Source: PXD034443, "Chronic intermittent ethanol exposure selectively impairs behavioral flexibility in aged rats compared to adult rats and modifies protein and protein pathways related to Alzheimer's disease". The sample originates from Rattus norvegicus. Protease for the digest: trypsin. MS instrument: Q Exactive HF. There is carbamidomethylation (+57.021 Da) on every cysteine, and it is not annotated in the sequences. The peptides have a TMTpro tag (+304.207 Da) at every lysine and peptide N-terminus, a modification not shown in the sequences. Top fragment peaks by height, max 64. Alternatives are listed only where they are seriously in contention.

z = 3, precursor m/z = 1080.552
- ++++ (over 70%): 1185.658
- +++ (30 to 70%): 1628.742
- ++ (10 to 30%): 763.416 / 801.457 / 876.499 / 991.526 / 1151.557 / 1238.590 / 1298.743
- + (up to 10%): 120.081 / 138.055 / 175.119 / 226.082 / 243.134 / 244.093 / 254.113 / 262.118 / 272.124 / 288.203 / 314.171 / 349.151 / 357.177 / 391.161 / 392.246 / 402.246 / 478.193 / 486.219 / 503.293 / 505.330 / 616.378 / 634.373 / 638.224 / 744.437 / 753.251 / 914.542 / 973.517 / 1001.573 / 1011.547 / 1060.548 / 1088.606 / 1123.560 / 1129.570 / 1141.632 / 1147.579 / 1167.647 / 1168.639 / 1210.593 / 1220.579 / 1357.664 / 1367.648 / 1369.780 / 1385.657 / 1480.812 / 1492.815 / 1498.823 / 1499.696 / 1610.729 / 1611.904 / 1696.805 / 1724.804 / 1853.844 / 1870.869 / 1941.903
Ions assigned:
  175.119 y1 +R
  288.203 y2 +I
  402.246 y3 +N
  503.293 y4 +T
  616.378 y5 +L
  744.437 y6 +Q
  801.457 y7 +G
  914.542 y8 +I
  1001.573 y9 +S
  1088.606 y10 +S
  1185.658 y11 +P
  1298.743 y12 +L
  1369.780 y13 +A
  1498.823 y14 +E
  1611.904 y15 +I
  392.246 b1 +S
  505.330 b2 +I
  634.373 b3 +E
  763.416 b4 +E
  876.499 b5 +L
  991.526 b6 +D
  1151.557 b7 +C
  1238.590 b8 +S
  1385.657 b9 +F
  1499.696 b10 +N
  1628.742 b11 +E
  1870.869 b13 +IE
  1941.903 b14 +A
  1167.647 y11-H2O
  1168.639 y11-NH3
  1480.812 y14-H2O
  973.517 b6-H2O
  1220.579 b8-H2O
  1367.648 b9-H2O
  1610.729 b11-H2O
  1724.804 b12-NH3
  1853.844 b13-NH3
  1123.560 a7
  1210.593 a8
  1357.664 a9
  226.082 int NE-H2O
  243.134 int IE
  244.093 int NE
  254.113 int PSS-H2O
  262.118 int FN
  272.124 int PSS
  314.171 int IEA
  349.151 int SFN
  357.177 int NEI
  391.161 int FNE
  478.193 int SFNE
  486.219 int NEIE
  120.081 immonium F
Peptide: SIEELDCSFNEIEALPSSIGQLTNIR [99%]
Modifications: only the fixed ones; Elemental formula: C133[13C]7H228N34[15N]2O49S; Theoretical neutral mass: 3238.6352 Da; Explained intensity: 95%; Cleavages seen: 25 of 25; Order taken from the database: none